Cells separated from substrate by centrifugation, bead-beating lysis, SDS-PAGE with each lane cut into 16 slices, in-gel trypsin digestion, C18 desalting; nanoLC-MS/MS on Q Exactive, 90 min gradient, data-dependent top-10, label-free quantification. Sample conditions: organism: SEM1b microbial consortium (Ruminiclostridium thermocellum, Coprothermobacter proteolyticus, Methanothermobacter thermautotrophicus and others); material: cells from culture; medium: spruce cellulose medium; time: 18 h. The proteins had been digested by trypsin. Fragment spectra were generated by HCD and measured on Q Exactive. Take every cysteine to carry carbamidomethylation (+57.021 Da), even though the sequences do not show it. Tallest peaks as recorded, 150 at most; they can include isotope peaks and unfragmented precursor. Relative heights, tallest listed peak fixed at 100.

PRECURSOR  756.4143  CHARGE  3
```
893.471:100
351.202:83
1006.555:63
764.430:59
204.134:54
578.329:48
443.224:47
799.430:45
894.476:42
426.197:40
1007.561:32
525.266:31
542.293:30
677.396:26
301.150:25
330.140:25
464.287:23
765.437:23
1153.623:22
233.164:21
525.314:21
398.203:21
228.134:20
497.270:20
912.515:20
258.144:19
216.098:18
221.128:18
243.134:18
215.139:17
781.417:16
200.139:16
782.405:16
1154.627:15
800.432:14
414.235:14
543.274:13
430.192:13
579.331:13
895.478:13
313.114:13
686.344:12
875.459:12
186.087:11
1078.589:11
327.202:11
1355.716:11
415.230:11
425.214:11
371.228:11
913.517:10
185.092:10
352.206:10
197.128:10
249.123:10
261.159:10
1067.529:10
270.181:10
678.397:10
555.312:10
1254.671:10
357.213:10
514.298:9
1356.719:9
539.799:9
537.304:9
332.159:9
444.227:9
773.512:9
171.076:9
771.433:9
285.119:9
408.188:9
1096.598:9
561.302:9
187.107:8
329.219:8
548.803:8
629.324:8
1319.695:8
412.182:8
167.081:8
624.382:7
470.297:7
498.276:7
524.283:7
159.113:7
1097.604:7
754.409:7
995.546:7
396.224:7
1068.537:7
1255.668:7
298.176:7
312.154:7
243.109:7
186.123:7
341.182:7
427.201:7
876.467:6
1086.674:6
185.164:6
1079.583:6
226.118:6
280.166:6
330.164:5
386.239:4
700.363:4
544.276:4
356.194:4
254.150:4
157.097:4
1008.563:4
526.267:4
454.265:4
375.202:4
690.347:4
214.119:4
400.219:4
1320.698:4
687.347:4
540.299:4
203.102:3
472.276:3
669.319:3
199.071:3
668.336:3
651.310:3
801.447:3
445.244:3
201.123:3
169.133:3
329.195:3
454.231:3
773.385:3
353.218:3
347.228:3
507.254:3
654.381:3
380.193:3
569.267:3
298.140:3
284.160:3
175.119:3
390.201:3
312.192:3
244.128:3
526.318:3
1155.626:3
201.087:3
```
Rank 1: SGANLVSGIITTFIESVNIFGK - very high
Calculated mass: 2266.2209 Da; Mass error: +0.1 ppm; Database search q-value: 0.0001; Protein: Lipid II isoglutaminyl synthase (glutamine-hydrolyzing) subunit MurT (murT, A3DCJ9); Location: 83-104; Protein's organism: Acetivibrio thermocellus; Neutral mass: 2266.221 Da; Stretches of unproven order: S1-A3, G21-K22
Ion assignments:
204.134,y2
351.202,y3
464.287,y4
578.329,y5
677.396,y6
764.430,y7
893.471,y8
1006.555,y9
1153.623,y10
1254.671,y11
1355.716,y12
216.098,b3
330.140,b4
443.224,b5
542.293,b6
629.324,b7
686.344,b8
799.430,b9
912.515,b10
186.123,y2-H2O
187.107,y2-NH3
561.302,y5-NH3
875.459,y8-H2O
313.114,b4-NH3
425.214,b5-H2O
426.197,b5-NH3
524.283,b6-H2O
525.266,b6-NH3
668.336,b8-H2O
669.319,b8-NH3
781.417,b9-H2O
782.405,b9-NH3
995.546,b11-H2O
1096.598,b12-H2O
415.230,a5
514.298,a6
771.433,a9
185.092,internal-TT-H2O
186.087,internal-AN
197.128,internal-IT-H2O
200.139,internal-NL-CO
203.102,internal-TT
214.119,internal-VN
215.139,internal-IT
221.128,internal-TF-CO
226.118,internal-VSG-H2O
228.134,internal-NL
233.164,internal-FI-CO
243.109,internal-GAN
243.134,internal-IE
244.128,internal-VSG
249.123,internal-TF
258.144,internal-SGI
261.159,internal-FI
301.150,internal-SVN
312.154,internal-IES-H2O
327.202,internal-NLV
330.164,internal-IES
356.194,internal-GANL
357.213,internal-LVSG
371.228,internal-SGII
375.202,internal-NIF
390.201,internal-FIE
414.235,internal-NLVS
430.192,internal-ESVN
352.206,y3 iso1
427.201,b5-NH3 iso1
444.227,b5 iso1
526.267,b6-NH3 iso1
579.331,y5 iso1
678.397,y6 iso1
687.347,b8 iso1
765.437,y7 iso1
800.432,b9 iso1
876.467,y8-H2O iso1
894.476,y8 iso1
895.478,y8 iso2
913.517,b10 iso1
1007.561,y9 iso1
1008.563,y9 iso2
1097.604,b12-H2O iso1
1154.627,y10 iso1
1155.626,y10 iso2
1255.668,y11 iso1
1356.719,y12 iso1